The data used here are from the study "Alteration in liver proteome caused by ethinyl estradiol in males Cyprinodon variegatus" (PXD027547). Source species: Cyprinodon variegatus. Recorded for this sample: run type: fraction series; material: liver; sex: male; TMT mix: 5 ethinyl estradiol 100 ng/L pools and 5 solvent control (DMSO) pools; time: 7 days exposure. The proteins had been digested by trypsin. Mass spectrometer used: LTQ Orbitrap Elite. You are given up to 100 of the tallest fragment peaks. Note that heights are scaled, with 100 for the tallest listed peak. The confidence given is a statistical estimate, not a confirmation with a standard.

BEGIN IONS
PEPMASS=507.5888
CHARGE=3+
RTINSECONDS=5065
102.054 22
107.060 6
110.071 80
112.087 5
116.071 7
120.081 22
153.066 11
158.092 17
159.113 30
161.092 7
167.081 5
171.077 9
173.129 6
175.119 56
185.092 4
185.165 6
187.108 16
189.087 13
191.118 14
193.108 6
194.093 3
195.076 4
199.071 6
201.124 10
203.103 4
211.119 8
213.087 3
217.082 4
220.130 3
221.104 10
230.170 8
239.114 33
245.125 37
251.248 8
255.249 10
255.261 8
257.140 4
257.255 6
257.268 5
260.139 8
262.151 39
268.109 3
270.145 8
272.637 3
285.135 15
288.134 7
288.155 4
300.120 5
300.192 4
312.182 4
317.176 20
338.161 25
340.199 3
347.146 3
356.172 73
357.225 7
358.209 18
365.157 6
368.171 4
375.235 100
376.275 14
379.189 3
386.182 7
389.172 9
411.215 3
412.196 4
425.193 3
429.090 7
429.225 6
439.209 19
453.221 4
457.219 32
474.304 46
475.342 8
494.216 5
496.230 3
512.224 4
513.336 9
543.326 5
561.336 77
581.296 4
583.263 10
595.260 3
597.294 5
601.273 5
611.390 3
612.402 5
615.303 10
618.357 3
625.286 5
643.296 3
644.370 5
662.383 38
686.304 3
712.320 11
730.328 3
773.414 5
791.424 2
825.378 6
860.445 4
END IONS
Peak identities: 175.119: y(1), 262.151: y(2), 375.235: y(3), 474.304: y(4), 561.336: y(5), 662.383: y(6), 791.424: y(7), 356.172: b(3), 457.219: b(4), 643.296: b(5), 730.328: b(6), 158.092: y(1)-NH3, 245.125: y(2)-NH3, 357.225: y(3)-H2O, 358.209: y(3)-NH3, 543.326: y(5)-H2O, 644.370: y(6)-H2O, 773.414: y(7)-H2O, 860.445: y(8)-H2O, 338.161: b(3)-H2O, 439.209: b(4)-H2O, 625.286: b(5)-H2O, 712.320: b(6)-H2O, 191.118: a(2), 429.225: a(4), 615.303: a(5), 159.113: internal SV-CO, 161.092: internal TS-CO, 171.077: internal TS-H2O, 173.129: internal LS-CO, 187.108: internal SV, 189.087: internal TS, 199.071: internal SE-H2O, 201.124: internal LS, 211.119: internal HT-CO, 217.082: internal SE, 221.104: internal HT-H2O, 239.114: internal HT, 257.140: internal FH-CO, 260.139: internal TW-CO, 270.145: internal TSV-H2O, 285.135: internal FH, 288.134: internal TW, 288.155: internal TSV, 300.192: internal SVL, 368.171: internal FHT-H2O, 386.182: internal FHT, 425.193: internal HTW, 512.224: internal HTWS, 102.054: immonium E, 110.071: immonium H, 112.087: immonium R-NH3, 120.081: immonium F
Proposed sequence: AFHTWSETSVLSR
Conf.: 99%
Mods: none; Formula: C68H101N19O21; Mass error: +1.7 ppm; Matched intensity: 79%; Backbone bonds with an ion: 10 of 12; Taxon: Cyprinodon variegatus; Precursor neutral mass: 1519.745 Da